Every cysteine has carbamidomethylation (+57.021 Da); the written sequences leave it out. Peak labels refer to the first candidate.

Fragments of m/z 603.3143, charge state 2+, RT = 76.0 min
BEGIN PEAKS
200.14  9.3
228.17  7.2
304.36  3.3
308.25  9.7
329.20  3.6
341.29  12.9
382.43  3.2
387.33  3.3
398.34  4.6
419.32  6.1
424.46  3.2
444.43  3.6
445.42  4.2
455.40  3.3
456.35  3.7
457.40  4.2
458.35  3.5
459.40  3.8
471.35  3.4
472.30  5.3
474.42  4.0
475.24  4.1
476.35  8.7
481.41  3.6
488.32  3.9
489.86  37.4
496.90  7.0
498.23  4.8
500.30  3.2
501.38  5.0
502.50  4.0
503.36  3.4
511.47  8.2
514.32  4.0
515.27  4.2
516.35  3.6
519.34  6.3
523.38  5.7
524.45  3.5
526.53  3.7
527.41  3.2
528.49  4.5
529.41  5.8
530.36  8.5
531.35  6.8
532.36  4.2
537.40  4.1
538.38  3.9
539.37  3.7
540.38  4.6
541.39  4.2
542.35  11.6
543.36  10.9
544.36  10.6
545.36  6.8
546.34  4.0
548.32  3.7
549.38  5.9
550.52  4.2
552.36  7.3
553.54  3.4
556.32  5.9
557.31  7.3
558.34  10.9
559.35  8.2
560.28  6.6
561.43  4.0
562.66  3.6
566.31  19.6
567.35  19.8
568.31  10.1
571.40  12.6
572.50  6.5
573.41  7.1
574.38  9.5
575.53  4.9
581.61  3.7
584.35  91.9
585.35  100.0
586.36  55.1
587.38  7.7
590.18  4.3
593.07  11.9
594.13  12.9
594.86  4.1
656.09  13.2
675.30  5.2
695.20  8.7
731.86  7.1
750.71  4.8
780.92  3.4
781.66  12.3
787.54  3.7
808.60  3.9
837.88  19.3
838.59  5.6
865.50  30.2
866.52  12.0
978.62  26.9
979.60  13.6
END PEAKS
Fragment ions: 419.32 [y4], 566.31 [y5], 695.20 [y6], 865.50 [y8], 978.62 [y9], 489.86 [y9^2+], 228.17 [b2], 341.29 [b3], 398.34 [b4], 511.47 [b5], 787.54 [b7], 548.32 [y5-H2O], 200.14 [a2], 866.52 [y8 isotope], 979.60 [y9 isotope]
Match: NIIGLQ(+0.98)M(+15.99)GTNK
Conf.: 95%
Modifications: deamidation on Q6 and oxidation on M7
Matched intensity: 22%
Bond coverage: 6 of 10
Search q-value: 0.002
Protein: Calponin-1 (CNN1, P51911)
Protein positions: 162-172
Species: Homo sapiens

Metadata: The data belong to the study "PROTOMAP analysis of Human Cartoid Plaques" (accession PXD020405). The sample was taken from Homo sapiens. Sample details: material: carotid atherosclerotic plaque tissue; clinical group: carotid atherosclerosis; method: SDS-PAGE in-gel tryptic digest, label-free LC-MS/MS; fraction: gel band 15. Enzyme used for proteolysis: trypsin. Fragmented using CID. Fragment tolerance: 0.5 m/z.